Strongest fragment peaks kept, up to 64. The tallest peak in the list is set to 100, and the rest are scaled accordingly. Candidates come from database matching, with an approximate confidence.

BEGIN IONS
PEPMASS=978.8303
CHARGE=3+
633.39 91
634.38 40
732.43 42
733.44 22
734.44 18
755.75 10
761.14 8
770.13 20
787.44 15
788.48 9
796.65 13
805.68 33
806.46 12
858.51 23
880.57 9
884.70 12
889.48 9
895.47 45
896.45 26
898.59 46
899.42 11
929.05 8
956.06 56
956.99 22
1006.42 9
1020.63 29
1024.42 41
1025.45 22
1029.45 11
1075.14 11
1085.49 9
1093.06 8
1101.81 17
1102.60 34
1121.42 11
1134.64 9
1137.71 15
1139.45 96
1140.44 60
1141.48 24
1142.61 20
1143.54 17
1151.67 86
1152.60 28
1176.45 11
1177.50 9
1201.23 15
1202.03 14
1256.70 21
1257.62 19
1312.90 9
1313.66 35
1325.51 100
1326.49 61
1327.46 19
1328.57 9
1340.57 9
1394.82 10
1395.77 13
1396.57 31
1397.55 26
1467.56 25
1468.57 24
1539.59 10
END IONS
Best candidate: YKLEGPVAGNFYQAAWDEYVPILYK
Reliability: high, 99%
Alternative assignments: none close
Modifications: none | Molecular formula: C142H200N30O38 | Theoretical neutral mass: 2933.4640 Da | Error: +1.7 ppm | Precursor neutral mass: 2933.469 Da
Peak annotations:
y10: 1325.51
y9: 1139.45
y5: 633.39
b20^2: 1151.67
y10 iso1: 1326.49
y9 iso1: 1140.44
b17^2: 956.06
b16^2: 898.59
y7: 895.47
y6: 732.43
y8: 1024.42
y5 iso1: 634.38
b15^2: 805.68
y11: 1396.57
b18^2: 1020.63
y7 iso1: 896.45
y11 iso1: 1397.55
b13 or y12: 1467.56
b8: 858.51
y6 iso1: 733.44
y8 iso1: 1025.45
b22^2 or y22-18^2: 1256.70
b14^2 or b7-17: 770.13
b19^2: 1101.81
y21^2: 1201.23
b7: 787.44
b11: 1176.45
y9-18: 1121.42
b10: 1029.45
b24^2: 1394.82
b11 iso1: 1177.50
b16-18^2: 889.48
b23^2 or y23-18^2: 1312.90
y8-18: 1006.42
b7 iso1: 788.48
b19-18^2: 1093.06

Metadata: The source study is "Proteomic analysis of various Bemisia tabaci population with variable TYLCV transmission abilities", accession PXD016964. The sample comes from Bemisia tabaci. Sample details: material: whole adult insects; medium: cotton seedlings. Enzyme: trypsin. Mass spectrometer: LTQ Orbitrap Velos. MS2 resolution: low (0.5 m/z tolerance).